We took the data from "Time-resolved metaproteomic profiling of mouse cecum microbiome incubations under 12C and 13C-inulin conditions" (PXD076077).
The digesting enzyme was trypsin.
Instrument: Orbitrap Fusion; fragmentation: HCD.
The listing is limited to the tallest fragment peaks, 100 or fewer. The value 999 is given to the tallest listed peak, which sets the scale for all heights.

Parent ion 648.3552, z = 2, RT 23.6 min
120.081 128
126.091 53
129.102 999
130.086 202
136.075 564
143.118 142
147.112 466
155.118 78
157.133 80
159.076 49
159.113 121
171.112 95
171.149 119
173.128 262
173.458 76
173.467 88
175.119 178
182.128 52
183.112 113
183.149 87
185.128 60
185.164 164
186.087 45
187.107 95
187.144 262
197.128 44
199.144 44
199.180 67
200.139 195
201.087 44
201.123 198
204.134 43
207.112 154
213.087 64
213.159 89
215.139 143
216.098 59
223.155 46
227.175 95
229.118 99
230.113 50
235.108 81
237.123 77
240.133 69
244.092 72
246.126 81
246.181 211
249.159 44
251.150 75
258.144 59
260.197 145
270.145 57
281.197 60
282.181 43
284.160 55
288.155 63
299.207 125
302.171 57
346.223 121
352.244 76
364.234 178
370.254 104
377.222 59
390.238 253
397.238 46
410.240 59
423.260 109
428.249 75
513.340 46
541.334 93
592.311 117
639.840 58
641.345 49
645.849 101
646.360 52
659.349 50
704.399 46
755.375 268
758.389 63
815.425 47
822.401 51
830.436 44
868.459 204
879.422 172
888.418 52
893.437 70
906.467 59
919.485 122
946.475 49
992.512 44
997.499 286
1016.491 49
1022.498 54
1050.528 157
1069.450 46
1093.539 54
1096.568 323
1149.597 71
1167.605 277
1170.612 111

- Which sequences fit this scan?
  KAVEM[+15.9949]YIQAVK
Assignment confidence: very high

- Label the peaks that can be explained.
  129.102 y_1-H2O
136.075 immonium Y
147.112 y_1
1096.568 y_9
997.499 y_8
1167.605 y_10
246.181 y_2
868.459 y_7
130.086 y_1-NH3
200.139 b_2
1050.528 b_9
299.207 b_3
183.112 b_2-NH3
541.334 y_5-NH3
428.249 b_4
1149.597 b_10
281.197 b_3-H2O
410.240 b_4-H2O
639.840 parent-NH3^2
182.128 b_2-H2O
704.399 y_6-NH3
282.181 b_3-NH3

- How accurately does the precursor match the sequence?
  The mass error is +0.3 ppm, as the calculated m/z is 648.3550.

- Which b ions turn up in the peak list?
  b2, b3, b4, b9 and b10.

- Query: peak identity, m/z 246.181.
  The peak at m/z 246.181 is y_2: the last 2 residues (VK), charge 1+.